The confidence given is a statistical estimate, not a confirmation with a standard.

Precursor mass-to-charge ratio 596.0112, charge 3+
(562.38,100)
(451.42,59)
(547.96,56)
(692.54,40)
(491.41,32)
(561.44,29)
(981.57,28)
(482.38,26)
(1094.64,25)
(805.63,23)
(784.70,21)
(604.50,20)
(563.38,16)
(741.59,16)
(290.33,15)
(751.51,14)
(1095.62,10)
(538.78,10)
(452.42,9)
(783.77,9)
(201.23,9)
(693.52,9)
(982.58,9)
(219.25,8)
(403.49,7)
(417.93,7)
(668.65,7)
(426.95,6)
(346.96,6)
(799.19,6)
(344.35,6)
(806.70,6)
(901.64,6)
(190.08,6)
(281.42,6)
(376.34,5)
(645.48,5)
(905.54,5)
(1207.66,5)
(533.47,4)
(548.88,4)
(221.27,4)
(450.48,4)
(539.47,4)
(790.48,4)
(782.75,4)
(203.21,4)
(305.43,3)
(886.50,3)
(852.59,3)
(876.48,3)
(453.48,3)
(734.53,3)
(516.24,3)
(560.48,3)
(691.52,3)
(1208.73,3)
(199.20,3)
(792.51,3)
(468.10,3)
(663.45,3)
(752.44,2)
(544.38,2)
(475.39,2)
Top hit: [+42.0106]-M[+15.9949]EK[+304.2054]TELIQK[+304.2054]
Posterior probability: 99%
Elemental formula: C64[13C]14H136N18[15N]2O24S
Monoisotopic mass: 1785.0167 Da
Error: -2.8 ppm
Matched intensity: 78%
Cleavages seen: 7 of 8
Precursor neutral mass: 1785.012 Da
Interpreted peaks: 190.08 is b1; 290.33 is y2^2; 346.96 is y3^2; 376.34 is b3^2; 403.49 is y4^2; 426.95 is b4^2; 451.42 is y1; 452.42 is y1 13C; 468.10 is y5^2; 482.38 is b5-H2O^2; 491.41 is b5^2; 538.78 is b6-H2O^2; 547.96 is b6^2; 561.44 is y2-H2O; 562.38 is y2-NH3; 563.38 is y2-NH3 13C; 604.50 is b7^2; 668.65 is b8^2; 692.54 is y3; 693.52 is y3 13C; 751.51 is b3; 752.44 is b3 13C; 799.19 is y8^2; 805.63 is y4; 806.70 is y4 13C; 852.59 is b4; 981.57 is b5; 982.58 is b5 13C; 1094.64 is b6; 1095.62 is b6 13C; 1207.66 is b7; 1208.73 is b7 13C

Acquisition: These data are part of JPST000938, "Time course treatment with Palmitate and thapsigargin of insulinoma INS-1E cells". Sample species: Rattus rattus. Sample details: material: INS-1E insulinoma cells; strain: INS-1E. Digestion enzyme: trypsin. Fragmentation: CID; instrument: LTQ Orbitrap Velos. The fragment scans are low resolution (about ±0.5 m/z).